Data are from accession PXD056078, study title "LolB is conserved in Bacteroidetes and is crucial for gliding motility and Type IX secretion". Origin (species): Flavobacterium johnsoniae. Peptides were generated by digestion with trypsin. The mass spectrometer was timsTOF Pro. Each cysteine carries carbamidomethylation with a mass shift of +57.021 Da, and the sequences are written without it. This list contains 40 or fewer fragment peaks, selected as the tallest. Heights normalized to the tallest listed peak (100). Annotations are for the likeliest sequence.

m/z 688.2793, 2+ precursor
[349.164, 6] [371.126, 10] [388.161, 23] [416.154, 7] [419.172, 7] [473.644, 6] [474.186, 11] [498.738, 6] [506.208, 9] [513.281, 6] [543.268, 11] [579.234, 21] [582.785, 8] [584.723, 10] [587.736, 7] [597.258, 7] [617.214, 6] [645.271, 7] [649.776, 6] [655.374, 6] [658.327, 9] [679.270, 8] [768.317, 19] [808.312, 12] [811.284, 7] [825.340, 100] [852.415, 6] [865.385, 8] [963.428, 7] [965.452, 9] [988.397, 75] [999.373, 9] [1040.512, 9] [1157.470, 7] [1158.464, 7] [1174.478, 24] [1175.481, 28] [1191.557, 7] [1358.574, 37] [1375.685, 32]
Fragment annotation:
  597.26 y5
  768.32 y7
  825.34 y8
  988.40 y9
  1174.48 y10
  587.74 y10^2
  388.16 b3
  579.23 y5-H2O
  808.31 y8-NH3
  1157.47 y10-NH3
  679.27 parent-H2O^2
  1158.46 y10-NH3 isotope
  1175.48 y10 isotope
Proposed sequence: SNWYGGNDYGDK (90%)
PTMs: none
Theoretical neutral mass: 1374.5477 Da
Error: -2.6 ppm
Share of listed intensity explained: 56%
Bond coverage: 5 of 11
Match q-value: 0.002
Organism: Flavobacterium johnsoniae
Neutral mass: 1374.544 Da
Order not shown by the fragments: S1-N2, G6-N7, D8-K12